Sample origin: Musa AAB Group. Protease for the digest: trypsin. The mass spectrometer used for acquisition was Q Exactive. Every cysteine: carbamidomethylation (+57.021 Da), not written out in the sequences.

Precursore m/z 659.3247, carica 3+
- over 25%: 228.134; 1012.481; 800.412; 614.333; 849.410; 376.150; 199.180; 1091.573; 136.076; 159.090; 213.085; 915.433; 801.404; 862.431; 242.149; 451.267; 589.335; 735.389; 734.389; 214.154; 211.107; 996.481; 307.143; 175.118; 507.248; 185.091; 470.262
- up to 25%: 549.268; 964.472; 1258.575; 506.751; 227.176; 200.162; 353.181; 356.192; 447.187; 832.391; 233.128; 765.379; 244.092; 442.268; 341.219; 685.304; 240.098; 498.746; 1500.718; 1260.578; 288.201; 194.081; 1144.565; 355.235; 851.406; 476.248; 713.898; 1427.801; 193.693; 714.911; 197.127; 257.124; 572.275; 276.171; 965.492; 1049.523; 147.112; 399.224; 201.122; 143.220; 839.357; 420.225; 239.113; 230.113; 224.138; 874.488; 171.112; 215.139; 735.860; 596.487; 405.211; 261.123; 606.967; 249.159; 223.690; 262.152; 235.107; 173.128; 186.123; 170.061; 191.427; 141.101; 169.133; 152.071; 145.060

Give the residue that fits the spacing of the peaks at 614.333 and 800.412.
Measured gap 186.079 versus residue mass 186.079: a match to tryptophan (W).

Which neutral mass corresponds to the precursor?
Neutral mass = 3 × (m/z − 1.00728) = 1974.952 Da.

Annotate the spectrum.
y1 +R = 175.118; y2 +I = 288.201; y3 +Y = 451.267; y4 +Y = 614.333; y5 +W = 800.412; y6 +D = 915.433; y7 +P = 1012.481; y7++ = 506.751; b2 +FK = 276.171; b3 +E = 405.211; b5 +LA = 589.335; b8 +PYD = 964.472; y10-H2O++ = 685.304; int PYD = 376.150; int KELA = 442.268; int APYD = 447.187; Imm-Y = 136.076; Imm-W = 159.090; y7++ M+1 = 507.248

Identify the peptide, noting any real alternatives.
FKELAPYDPDWYYIR, probability 0.99

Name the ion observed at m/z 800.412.
m/z 800.412 = y5; the last 5 residues (WYYIR), charge 1+.

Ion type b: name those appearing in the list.
b2, b3, b5 and b8.

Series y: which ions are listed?
y1, y2, y3, y4, y5, y6 and y7.

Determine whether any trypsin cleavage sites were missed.
1, on the C-terminal side of K2.